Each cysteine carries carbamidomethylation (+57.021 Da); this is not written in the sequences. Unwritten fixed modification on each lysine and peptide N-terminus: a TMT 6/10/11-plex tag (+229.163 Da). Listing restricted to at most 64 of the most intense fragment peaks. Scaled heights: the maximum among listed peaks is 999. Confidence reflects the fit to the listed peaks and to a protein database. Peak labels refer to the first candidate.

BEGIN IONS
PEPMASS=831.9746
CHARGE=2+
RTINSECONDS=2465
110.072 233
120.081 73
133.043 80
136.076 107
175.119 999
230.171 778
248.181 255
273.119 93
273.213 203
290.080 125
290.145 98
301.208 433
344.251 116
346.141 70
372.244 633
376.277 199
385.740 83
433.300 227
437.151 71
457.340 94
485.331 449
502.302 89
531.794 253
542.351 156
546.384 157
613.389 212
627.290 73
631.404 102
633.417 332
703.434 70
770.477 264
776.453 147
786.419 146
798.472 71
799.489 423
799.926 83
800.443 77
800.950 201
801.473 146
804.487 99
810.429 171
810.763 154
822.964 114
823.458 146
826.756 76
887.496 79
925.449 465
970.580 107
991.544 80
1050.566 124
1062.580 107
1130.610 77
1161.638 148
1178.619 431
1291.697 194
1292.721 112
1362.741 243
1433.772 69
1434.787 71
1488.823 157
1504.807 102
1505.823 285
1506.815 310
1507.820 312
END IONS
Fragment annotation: [(175.119, "y1 +R"), (290.145, "y2 +D"), (502.302, "y4 +LV"), (887.496, "y8"), (1050.566, "y9 +Y"), (1178.619, "y11 +GA"), (1291.697, "y12 +I"), (1362.741, "y13 +A"), (301.208, "b1 +A"), (372.244, "b2 +A"), (485.331, "b3 +I"), (542.351, "b4 +G"), (613.389, "b5 +A"), (776.453, "b6 +Y"), (991.544, "b8 +SQ"), (1062.580, "b9 +A"), (1488.823, "b13"), (273.119, "y2-NH3"), (273.213, "a1"), (344.251, "a2"), (457.340, "a3"), (822.964, "precursor-H2O 2+"), (823.458, "precursor-NH3 2+"), (136.076, "Imm-Y"), (230.171, "intact tag")]
Proposed peptides:
  AAIGAYSQAVLVDR 99%
Error: +2.6 ppm
Bond coverage: 11 of 13
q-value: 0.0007
Observed mass: 1661.935 Da
Cleavage: one end was not made by the enzyme
Stretches of unproven order: S7-Q8, L11-V12

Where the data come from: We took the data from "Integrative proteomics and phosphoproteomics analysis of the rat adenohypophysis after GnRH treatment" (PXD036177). Origin (species): Rattus norvegicus. Sample details: material: adenohypophysis; multiplexed conditions: negative control and GnRH (gonadorelin) treated. Digestion: trypsin. Acquisition: HCD on Q Exactive HF.